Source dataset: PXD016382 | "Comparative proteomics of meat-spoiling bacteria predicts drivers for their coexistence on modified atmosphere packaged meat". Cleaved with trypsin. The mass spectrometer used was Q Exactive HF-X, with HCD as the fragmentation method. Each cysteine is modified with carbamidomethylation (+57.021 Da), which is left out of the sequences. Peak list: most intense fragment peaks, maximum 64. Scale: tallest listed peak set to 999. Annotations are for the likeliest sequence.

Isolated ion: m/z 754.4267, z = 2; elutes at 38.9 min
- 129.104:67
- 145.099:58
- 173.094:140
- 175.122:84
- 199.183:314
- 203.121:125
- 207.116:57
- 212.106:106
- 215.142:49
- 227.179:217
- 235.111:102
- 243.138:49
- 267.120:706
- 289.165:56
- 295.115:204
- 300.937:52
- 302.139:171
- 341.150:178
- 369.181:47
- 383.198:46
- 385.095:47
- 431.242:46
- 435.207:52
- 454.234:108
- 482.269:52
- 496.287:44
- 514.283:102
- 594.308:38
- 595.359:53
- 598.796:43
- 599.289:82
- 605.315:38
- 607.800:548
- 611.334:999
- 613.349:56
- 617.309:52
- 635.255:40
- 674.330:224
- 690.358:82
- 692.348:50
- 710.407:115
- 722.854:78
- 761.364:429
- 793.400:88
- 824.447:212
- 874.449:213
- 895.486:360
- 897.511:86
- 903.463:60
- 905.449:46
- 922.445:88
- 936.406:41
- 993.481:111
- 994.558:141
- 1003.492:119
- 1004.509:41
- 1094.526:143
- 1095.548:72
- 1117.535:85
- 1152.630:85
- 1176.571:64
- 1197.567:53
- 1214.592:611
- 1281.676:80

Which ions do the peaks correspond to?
{"y1": 175.122, "y3": 289.165, "y5": 514.283, "y6": 611.334, "y7": 710.407, "y8": 824.447, "y9": 895.486, "y12": 1152.630, "y13": 1281.676, "b2": 227.179, "b9": 897.511, "b10": 994.558, "y6-NH3": 594.308, "b5-H2O": 496.287, "b6-H2O": 595.359, "a2": 199.183}

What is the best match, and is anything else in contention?
ILEGTVANVPPQGGR, very high, 99%
Likely also present: M[+15.9949]FPNELSGGEQQR (2+), giving b2 295.115, y3 431.242, y5 617.309, b5 635.255, y6 674.330, y7 761.364, y8 874.449, y9 1003.492, y10 1117.535, y11 1214.592